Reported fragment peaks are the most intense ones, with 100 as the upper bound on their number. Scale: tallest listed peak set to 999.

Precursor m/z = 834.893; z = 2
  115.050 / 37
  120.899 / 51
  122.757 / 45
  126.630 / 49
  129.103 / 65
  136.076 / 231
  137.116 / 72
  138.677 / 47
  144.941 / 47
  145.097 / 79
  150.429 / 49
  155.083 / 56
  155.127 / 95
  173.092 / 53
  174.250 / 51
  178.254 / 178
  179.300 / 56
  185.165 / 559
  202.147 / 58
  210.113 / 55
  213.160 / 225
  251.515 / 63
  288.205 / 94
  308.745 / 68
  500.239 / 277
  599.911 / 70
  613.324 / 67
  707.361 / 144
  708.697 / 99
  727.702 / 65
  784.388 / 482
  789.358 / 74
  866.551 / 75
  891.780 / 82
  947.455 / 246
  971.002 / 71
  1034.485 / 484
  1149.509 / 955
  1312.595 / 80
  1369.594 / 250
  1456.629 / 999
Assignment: LVSGYDSYGNIC[+57.0215]GQK[+8.0142]
Estimated probability: 99%
Modified residues: carbamidomethylation on C12 and a heavy SILAC label on K15
Molecular formula: C65[13C]6H109N17[15N]2O25S
Calculated monoisotopic mass: 1667.7705 Da
Backbone bonds with an ion: 9 of 14
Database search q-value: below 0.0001
Organism: Homo sapiens
Observed mass: 1667.771 Da
Residues the ladder does not order: L1-V2, G4-Y5, G9-N10, C12-Q14
Explained peaks: 155.127 is y(1), 500.239 is y(4), 613.324 is y(5), 784.388 is y(7), 947.455 is y(8), 1034.485 is y(9), 1149.509 is y(10), 1369.594 is y(12), 1456.629 is y(13), 213.160 is b(2), 137.116 is y(1)-H2O, 185.165 is a(2), 136.076 is Y immonium

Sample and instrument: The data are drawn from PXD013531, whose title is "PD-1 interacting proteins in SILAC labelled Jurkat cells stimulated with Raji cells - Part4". Sampled organism(s): Homo sapiens. Jurkat-PD-1-OST cells mixed with SILAC heavy (Lys8/Arg10) Raji cells plus SEE, lysed in n-dodecyl-β-maltoside, Strep-Tactin affinity purification, trypsin digestion; Orbitrap Fusion Lumos HCD data-dependent acquisition. Experimental condition: strain: Jurkat T cells with heavy-labelled Raji B cells; material: PD-1-OST affinity-purified complexes from cell lysate; extract: Strep-Tactin affinity purification. Digestion protease: trypsin. Instrument = Orbitrap Fusion Lumos. The software merged each recognised isotope cluster into one peak at charge 1.